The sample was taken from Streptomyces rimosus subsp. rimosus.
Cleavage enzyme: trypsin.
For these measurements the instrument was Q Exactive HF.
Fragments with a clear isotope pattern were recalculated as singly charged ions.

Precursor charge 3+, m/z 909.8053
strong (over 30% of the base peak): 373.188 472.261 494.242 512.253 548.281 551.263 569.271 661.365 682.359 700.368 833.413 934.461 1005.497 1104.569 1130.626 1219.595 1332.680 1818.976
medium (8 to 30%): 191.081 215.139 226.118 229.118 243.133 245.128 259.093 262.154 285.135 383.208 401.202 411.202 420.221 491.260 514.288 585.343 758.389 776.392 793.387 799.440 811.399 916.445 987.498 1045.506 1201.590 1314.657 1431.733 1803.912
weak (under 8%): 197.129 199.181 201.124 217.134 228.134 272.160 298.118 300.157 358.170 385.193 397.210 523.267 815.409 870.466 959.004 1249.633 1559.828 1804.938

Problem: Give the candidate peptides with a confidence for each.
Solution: [-17.0265]-QWLTGLELPFQVIDVATGDLGASASR
ID confidence: confident

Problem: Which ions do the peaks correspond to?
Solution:
mz,ion
197.129,internal LT-H2O
201.124,internal ID-CO
215.139,internal LT
228.134,internal QV
229.118,internal ID
243.133,internal LE
245.128,y2-NH3+
262.154,y2+
272.160,internal LTG
298.118,b2+
300.157,internal GLE
373.188,internal PFQ
383.208,a3+
401.202,internal TGLE
411.202,b3+
420.221,y4+
491.260,y5+
494.242,b4-H2O+
512.253,b4+
548.281,y6+
551.263,b5-H2O+
569.271,b5+
585.343,internal PFQVI
661.365,y7+
682.359,b6+
700.368,internal PFQVID
758.389,y8-H2O+
776.392,y8+
793.387,b7-H2O+
811.399,b7+
815.409,y9-H2O+
833.413,y9+
916.445,y10-H2O+
934.461,y10+
959.004,y19++
987.498,y11-H2O+
1005.497,y11+
1104.569,y12+
1201.590,y13-H2O+
1219.595,y13+
1314.657,y14-H2O+
1332.680,y14+
1431.733,y15+
1803.912,y18+